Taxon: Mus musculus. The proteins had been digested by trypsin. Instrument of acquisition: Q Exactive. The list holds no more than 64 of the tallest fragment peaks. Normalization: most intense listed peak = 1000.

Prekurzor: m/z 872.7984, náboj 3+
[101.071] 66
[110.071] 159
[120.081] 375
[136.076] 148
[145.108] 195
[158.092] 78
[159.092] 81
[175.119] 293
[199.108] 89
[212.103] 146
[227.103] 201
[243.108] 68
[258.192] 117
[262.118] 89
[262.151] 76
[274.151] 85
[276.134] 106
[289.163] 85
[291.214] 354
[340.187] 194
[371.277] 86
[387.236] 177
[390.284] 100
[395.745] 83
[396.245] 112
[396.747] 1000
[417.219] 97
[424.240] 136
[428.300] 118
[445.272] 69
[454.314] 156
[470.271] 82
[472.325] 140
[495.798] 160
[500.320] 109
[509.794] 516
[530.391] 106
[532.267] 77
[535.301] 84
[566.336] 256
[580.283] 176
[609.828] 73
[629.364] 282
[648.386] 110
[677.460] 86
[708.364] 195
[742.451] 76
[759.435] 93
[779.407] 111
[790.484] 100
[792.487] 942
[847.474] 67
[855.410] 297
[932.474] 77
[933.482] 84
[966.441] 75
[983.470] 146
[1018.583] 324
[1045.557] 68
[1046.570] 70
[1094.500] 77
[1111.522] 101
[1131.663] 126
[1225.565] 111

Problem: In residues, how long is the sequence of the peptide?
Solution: Length: 18 residues.

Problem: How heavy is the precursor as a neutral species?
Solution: 2615.373 Da, obtained as 3 × (m/z − 1.00728).

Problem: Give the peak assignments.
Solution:
* 101.071 = immonium Q
* 120.081 = immonium F
* 136.076 = immonium Y
* 145.108 = cleaved tag
* 158.092 = y1-17
* 175.119 = y1
* 199.108 = internal PE-28
* 227.103 = internal PE
* 243.108 = internal NQ
* 258.192 = b1
* 262.118 = internal FN
* 276.134 = internal QF
* 289.163 = y2
* 340.187 = internal PEL
* 396.747 = b4^2
* 417.219 = y3
* 445.272 = b5^2
* 509.794 = b6^2
* 530.391 = b2
* 535.301 = internal K[iTRAQ4plex]FD
* 566.336 = b7^2
* 580.283 = y4
* 677.460 = b3
* 792.487 = b4
* 855.410 = y6
* 966.441 = y7-17
* 983.470 = y7
* 1018.583 = b6
* 1094.500 = y8-17
* 1111.522 = y8
* 1131.663 = b7
* 1225.565 = y9

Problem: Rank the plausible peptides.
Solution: {"[iTRAQ4plex]-LK[iTRAQ4plex]FDPELLFNQQFQYQNR": "near certain"}